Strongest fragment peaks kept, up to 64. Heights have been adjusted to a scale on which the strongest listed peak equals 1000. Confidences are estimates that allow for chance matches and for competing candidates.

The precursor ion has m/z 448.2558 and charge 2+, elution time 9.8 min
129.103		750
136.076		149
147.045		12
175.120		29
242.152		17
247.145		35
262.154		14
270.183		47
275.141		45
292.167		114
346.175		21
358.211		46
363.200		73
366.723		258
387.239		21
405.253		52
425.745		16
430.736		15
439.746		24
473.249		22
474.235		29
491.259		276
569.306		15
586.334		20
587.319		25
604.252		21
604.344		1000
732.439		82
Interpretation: YKLQTSR, 99%
Elemental formula: C39H66N12O12
Monoisotopic mass: 894.4923 Da
Error: +5.3 ppm
Intensity explained: 72%
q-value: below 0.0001
Order taken from the database: none
Annotated peaks:
136.076 Imm-Y
175.120 y1
242.152 LQ internal
262.154 y2
275.141 b2-NH3
292.167 b2
346.175 y3-NH3
358.211 y6-NH3(2+)
363.200 y3
366.723 y6(2+)
387.239 b3-H2O
405.253 b3
439.746 prec-NH3(2+)
473.249 y4-H2O
474.235 y4-NH3
491.259 y4
586.334 y5-H2O
587.319 y5-NH3
604.344 y5
732.439 y6

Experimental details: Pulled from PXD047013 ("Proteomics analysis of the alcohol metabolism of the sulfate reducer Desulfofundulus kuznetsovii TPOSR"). The sample comes from Desulfofundulus sp. TPOSR. Sample conditions: strain: TPOSR (DSM 110707); genome: GCF_011393055.1; material: cells; treatment: lactate (20 mM) as electron donor; time: mid-exponential phase. Protease: trypsin. Note that the data were acquired on Orbitrap Exploris 480 with HCD fragmentation.